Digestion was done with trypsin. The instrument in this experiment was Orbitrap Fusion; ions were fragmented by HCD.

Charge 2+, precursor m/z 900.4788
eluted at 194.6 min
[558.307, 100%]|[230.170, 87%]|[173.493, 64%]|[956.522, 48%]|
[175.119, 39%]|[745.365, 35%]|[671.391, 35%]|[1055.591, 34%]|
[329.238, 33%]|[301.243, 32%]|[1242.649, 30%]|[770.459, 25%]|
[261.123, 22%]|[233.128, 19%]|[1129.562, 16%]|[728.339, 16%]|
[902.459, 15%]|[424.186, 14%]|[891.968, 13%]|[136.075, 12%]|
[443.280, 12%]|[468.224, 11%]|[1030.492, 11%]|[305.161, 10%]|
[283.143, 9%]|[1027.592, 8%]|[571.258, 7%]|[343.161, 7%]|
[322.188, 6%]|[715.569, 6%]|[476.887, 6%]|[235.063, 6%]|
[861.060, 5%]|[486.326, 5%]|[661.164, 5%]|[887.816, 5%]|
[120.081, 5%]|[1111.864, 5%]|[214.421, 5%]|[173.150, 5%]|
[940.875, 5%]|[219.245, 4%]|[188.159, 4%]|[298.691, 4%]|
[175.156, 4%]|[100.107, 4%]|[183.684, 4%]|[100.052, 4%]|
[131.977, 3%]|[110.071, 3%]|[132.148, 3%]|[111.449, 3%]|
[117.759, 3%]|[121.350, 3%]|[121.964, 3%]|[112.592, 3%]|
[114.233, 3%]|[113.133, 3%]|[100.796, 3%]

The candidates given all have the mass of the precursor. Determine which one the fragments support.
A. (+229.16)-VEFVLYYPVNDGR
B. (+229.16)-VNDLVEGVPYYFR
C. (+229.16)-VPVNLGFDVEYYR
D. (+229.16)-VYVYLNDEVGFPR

Choice B ((+229.16)-VNDLVEGVPYYFR). Count of matched b and y ions: 2 for A, 13 for B, 2 for C and 2 for D.

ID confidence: 99%
Ion assignments: y1 175.119; y2 322.188; y5 745.365; y8 1030.492; y9 1129.562; y10 1242.649; b1 329.238; b2 443.280; b3 558.307; b4 671.391; b5 770.459; b7 956.522; b8 1055.591; y2-NH3 305.161; y3-NH3 468.224; y5-NH3 728.339; a1 301.243; a8 1027.592; prec-NH3++ 891.968; int. PY-CO 233.128; int. PY 261.123; int. NDL 343.161; int. PYY 424.186; int. PYYF 571.258; Imm-F 120.081; Imm-Y 136.075; cleaved tag 230.170